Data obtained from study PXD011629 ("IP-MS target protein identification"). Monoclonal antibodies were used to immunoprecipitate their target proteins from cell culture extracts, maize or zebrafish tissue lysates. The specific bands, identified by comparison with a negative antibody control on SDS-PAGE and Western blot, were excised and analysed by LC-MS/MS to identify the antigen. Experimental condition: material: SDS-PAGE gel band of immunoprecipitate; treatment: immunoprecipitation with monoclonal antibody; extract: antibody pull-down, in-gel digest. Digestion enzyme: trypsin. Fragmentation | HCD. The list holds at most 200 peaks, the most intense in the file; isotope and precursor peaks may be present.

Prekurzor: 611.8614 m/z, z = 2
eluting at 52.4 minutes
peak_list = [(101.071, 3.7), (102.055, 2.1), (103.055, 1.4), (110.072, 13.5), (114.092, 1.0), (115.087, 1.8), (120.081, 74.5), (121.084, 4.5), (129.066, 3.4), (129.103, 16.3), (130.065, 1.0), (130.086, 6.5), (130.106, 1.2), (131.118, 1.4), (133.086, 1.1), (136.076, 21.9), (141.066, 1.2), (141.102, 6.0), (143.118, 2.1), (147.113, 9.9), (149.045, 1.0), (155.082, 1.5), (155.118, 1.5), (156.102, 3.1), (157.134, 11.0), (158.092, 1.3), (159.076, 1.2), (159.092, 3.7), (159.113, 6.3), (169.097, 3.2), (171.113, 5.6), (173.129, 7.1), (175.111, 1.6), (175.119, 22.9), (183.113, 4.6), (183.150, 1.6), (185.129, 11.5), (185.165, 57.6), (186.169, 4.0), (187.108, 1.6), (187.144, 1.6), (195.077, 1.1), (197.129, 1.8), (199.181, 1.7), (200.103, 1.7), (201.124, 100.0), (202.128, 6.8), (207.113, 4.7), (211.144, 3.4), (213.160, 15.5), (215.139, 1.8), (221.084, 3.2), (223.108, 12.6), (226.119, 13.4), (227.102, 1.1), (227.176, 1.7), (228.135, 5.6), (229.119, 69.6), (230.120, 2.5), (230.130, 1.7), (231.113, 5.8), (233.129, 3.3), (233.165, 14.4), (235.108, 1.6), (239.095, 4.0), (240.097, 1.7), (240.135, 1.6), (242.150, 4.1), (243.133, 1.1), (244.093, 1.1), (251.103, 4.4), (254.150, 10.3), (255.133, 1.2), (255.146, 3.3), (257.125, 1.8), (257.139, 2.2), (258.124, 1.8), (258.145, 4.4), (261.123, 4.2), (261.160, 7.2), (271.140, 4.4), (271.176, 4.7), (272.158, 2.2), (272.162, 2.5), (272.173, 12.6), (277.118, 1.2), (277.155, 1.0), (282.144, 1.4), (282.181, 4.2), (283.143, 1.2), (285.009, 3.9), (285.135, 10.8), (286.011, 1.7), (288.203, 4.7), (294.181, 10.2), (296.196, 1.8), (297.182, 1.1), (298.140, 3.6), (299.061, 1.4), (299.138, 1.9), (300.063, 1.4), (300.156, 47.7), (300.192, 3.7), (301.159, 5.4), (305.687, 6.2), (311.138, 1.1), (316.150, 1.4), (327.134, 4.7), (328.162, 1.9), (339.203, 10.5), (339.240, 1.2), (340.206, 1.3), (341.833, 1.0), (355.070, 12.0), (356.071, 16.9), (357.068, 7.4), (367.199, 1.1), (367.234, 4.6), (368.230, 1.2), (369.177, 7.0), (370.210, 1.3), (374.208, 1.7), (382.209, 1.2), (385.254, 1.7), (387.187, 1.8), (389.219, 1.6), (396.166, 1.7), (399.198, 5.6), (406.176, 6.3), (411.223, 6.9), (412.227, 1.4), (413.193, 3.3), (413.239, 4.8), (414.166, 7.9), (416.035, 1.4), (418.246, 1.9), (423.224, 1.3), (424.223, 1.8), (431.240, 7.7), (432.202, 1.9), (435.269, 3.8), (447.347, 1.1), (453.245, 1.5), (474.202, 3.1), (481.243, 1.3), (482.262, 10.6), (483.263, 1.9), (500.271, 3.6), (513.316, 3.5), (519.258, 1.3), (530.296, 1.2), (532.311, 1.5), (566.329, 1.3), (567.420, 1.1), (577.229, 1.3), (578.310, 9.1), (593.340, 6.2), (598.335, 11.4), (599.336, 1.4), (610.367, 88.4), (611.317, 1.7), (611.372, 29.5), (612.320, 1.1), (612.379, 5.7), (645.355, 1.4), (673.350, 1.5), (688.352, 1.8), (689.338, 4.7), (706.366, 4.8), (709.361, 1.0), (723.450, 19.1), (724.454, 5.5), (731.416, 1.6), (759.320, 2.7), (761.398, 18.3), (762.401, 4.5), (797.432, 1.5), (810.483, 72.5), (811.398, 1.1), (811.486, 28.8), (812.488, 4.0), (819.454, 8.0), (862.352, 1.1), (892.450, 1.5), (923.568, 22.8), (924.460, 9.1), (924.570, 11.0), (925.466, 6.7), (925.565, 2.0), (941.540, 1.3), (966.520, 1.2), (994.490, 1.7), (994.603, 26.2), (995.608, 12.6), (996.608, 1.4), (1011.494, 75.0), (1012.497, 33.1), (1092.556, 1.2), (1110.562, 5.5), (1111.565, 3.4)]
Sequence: DIALSLPQLPR
Certainty: confident, 99%
Modified residues: none
Theoretical neutral mass: 1221.7081 Da
Error: +0.1 ppm
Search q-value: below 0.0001
Measured neutral mass: 1221.708 Da
Residues whose order the peaks leave open: D1-I2
Peak assignments: 175.119 -> y1, 272.173 -> y2, 385.254 -> y3, 513.316 -> y4, 305.687 -> y5^2, 723.450 -> y6, 810.483 -> y7, 923.568 -> y8, 994.603 -> y9, 229.119 -> b2, 300.156 -> b3, 413.239 -> b4, 500.271 -> b5, 158.092 -> y1-NH3, 255.146 -> y2-NH3, 368.230 -> y3-NH3, 593.340 -> y5-NH3, 282.144 -> b3-H2O, 482.262 -> b5-H2O, 201.124 -> a2, 272.162 -> a3, 339.203 -> int LPQ, 101.071 -> immonium Q, 202.128 -> a2 iso1, 230.120 -> b2 iso1, 301.159 -> b3 iso1, 340.206 -> int LPQ iso1, 483.263 -> b5-H2O iso1, 724.454 -> y6 iso1, 811.486 -> y7 iso1, 812.488 -> y7 iso2, 924.570 -> y8 iso1, 925.565 -> y8 iso2, 995.608 -> y9 iso1, 996.608 -> y9 iso2
Probable second peptide in the scan: LVSYYYFLR (2+), giving 213.160 -> b2, 288.203 -> y2, 300.192 -> b3, 435.269 -> y3, 598.335 -> y4, 761.398 -> y5, 924.460 -> y6, 1011.494 -> y7, 1110.562 -> y8